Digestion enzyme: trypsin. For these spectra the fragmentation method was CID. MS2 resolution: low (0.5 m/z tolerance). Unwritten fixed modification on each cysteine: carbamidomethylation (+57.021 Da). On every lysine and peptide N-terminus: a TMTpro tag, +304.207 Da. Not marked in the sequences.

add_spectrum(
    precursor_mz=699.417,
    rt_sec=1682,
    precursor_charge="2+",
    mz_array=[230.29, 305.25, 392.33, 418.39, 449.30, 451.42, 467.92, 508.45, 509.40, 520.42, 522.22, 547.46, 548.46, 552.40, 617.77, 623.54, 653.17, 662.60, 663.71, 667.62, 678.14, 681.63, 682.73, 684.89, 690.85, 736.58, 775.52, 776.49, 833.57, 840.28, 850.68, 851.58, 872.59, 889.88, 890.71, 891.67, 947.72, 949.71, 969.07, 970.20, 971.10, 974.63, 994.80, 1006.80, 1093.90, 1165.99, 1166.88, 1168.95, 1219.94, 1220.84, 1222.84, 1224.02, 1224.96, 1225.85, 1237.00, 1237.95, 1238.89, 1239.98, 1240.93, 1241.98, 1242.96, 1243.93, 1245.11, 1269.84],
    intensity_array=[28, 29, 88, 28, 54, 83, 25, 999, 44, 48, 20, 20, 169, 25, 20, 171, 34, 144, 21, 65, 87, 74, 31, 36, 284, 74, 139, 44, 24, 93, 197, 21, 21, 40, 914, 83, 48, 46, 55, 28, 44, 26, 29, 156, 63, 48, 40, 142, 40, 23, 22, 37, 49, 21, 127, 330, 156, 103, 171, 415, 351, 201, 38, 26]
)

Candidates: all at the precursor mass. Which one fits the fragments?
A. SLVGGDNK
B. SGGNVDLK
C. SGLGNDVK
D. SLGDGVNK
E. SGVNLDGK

E: SGVNLDGK. Ion matches (b and y): 5 for A, 6 for B, 7 for C, 6 for D and 14 for E.

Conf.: 99%
Interpreted peaks: b1 (392.33), b2 (449.30), y1 (451.42), y2 (508.45), y2 M+1 (509.40), a3 (520.42), b3 (548.46), y3 (623.54), b4 (662.60), b4 M+1 (663.71), precursor-H2O++ (690.85), y4 (736.58), b5 (775.52), b5 M+1 (776.49), y5-NH3 (833.57), y5 (850.68), y5 M+1 (851.58), b6-H2O (872.59), b6 (890.71), b6 M+1 (891.67), b7 (947.72), y6 (949.71), y7 (1006.80)